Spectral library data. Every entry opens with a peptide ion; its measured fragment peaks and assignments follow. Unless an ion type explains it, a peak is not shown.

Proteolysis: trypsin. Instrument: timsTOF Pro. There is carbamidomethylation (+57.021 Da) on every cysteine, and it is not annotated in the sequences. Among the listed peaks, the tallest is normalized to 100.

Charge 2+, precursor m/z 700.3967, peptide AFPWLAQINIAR
219.112 1 b2
256.141 10 internal-PW-CO
284.137 16 internal-PW
316.166 1 b3
359.240 2 y3
371.205 1 internal-WLA
397.220 17 internal-PWL
468.257 14 internal-PWLA
473.279 11 y4
499.265 1 internal-WLAQ
502.241 2 b4
586.367 22 y5
587.327 3 a5
596.318 4 internal-PWLAQ
615.324 7 b5
697.398 4 y6-NH3
709.404 2 internal-PWLAQI
714.423 36 y6
768.433 3 y7-NH3
785.458 100 y7
898.543 78 y8
1084.621 32 y9
1164.650 5 y10-NH3
1181.682 9 y10
1328.740 9 y11
How sure: 0.99

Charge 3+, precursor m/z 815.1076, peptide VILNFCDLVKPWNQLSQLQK
440.286 4 b4
488.216 5 internal-CDLV
603.341 9 y5
612.819 4 y10-NH3(2+)
621.334 10 y10(2+)
685.382 8 y11(2+)
716.430 11 y6
734.915 6 y12(2+)
1241.674 4 y10
1856.957 20 y15
2004.037 24 y16
2118.064 42 y17
2214.139 20 y18-NH3
2231.158 100 y18
How sure: 0.99